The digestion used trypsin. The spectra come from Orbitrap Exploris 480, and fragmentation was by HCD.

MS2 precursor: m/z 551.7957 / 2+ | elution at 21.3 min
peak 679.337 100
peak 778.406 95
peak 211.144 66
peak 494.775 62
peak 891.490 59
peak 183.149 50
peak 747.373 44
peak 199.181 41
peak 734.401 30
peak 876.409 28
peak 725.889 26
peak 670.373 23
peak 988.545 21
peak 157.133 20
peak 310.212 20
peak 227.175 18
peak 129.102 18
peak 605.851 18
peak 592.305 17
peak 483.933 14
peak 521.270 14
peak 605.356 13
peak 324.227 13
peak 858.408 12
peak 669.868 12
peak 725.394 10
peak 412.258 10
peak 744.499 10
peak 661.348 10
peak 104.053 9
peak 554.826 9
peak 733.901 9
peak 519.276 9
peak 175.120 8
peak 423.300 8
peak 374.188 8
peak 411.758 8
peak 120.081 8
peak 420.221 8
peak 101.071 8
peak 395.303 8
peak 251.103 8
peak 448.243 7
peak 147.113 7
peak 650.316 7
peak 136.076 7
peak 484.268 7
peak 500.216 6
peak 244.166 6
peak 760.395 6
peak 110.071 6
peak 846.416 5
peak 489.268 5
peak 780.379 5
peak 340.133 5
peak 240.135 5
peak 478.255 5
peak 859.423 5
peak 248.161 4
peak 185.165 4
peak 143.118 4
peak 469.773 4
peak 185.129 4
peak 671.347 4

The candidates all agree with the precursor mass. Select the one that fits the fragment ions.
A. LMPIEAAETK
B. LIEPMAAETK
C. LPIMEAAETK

LIEPMAAETK, option B. b and y ions matched in the spectrum: 4 for A, 9 for B and 6 for C.

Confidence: firm
Assigned peaks: 747.373 -> y7 | 199.181 -> a2 | 876.409 -> y8 | 227.175 -> b2 | 129.102 -> y1-H2O | 858.408 -> y8-H2O | 104.053 -> M immonium | 519.276 -> y5 | 374.188 -> y7^2+ | 448.243 -> y4 | 147.113 -> y1 | 650.316 -> y6 | 248.161 -> y2